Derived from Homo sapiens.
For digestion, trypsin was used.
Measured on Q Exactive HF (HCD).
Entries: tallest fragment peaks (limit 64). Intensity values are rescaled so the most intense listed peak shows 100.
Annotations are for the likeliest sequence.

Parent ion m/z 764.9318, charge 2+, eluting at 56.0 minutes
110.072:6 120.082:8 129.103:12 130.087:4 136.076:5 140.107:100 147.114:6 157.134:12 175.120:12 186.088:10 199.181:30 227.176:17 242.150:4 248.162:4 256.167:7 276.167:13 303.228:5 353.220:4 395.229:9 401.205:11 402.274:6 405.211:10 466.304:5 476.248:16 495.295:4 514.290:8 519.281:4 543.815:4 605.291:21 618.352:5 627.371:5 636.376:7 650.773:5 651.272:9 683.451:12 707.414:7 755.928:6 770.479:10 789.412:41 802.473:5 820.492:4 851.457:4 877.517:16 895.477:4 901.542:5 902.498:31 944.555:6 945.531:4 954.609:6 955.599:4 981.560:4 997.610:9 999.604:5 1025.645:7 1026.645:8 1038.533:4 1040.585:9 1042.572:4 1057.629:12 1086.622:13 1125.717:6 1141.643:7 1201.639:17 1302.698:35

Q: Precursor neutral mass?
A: 1527.849 Da, i.e. (m/z − 1.00728) × 2.

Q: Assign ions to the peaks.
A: {"y1 +R": 175.120, "y2 +T": 276.167, "y3 +E": 405.211, "y4 +A": 476.248, "y5 +E": 605.291, "y6 +K(+56.03)": 789.412, "y7 +L": 902.498, "y8 +K(+56.03)": 1086.622, "y8++": 543.815, "y9 +D": 1201.639, "y10 +T": 1302.698, "b2 +IL": 227.176, "b5 +TDK(+56.03)": 627.371, "b10-H2O++": 618.352, "a2": 199.181, "precursor-H2O++": 755.928, "int TDK(+56.03)": 401.205, "int LTDK(+56.03)": 514.290}

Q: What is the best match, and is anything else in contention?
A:
#1 ILTDK(+56.03)LK(+56.03)EAETR, fairly confident

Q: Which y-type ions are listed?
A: y1, y2, y3, y4, y5, y6, y7, y8, y9 and y10.

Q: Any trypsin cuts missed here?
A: None present.